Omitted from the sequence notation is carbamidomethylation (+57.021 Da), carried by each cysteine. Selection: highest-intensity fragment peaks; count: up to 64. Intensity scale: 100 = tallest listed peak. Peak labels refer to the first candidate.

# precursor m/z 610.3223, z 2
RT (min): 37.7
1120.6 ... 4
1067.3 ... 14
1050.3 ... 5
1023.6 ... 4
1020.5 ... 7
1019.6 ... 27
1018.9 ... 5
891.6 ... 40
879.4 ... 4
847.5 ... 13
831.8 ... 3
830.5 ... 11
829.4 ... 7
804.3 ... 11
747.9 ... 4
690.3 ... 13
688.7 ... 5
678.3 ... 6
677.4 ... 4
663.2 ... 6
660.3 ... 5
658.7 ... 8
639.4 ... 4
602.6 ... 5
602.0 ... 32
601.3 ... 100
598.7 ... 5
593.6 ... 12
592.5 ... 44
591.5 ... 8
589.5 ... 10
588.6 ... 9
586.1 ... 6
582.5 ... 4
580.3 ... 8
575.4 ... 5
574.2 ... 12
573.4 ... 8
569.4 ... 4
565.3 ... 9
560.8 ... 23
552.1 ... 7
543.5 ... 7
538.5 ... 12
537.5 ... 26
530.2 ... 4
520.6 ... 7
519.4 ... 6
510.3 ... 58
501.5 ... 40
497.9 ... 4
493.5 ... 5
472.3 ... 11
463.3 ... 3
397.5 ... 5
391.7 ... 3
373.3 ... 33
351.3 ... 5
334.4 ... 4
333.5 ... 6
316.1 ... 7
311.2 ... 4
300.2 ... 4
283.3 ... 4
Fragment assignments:
m/z 601.3: precursor-H2O++
m/z 510.3: y9++
m/z 891.6: y8
m/z 501.5: y9-H2O++
m/z 373.3: y3
m/z 1019.6: y9
m/z 560.8: y10++
m/z 1067.3: b10
m/z 690.3: y6
m/z 847.5: b8
m/z 472.3: y4
m/z 830.5: b8-NH3
m/z 804.3: y7
m/z 316.1: y2
m/z 829.4: b8-H2O
m/z 543.5: y5
m/z 1020.5: y9 M+1
m/z 660.3: b6-NH3
m/z 677.4: b6
m/z 311.2: b3-H2O
m/z 530.2: b5
m/z 1120.6: y10
Ranking:
#1 VTQSNFAVGYK[+6.0201] (0.99)
Elemental formula: C49[13C]6H84N14O17; Calculated monoisotopic mass: 1218.6340 Da; Explained intensity: 57%

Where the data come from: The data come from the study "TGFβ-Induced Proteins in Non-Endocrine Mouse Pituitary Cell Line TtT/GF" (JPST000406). The biological source of the sample is Mus musculus. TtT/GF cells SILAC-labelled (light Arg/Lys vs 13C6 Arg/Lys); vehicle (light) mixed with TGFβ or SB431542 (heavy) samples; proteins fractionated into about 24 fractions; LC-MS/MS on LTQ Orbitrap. Experimental condition: strain: TtT/GF; material: cultured cells; silac mix: vehicle (light) and TGFβ (heavy); fraction: fraction 21. Proteins were proteolysed with trypsin. Source instrument: LTQ Orbitrap. Fragments were measured at unit resolution, so match them within 0.5 m/z.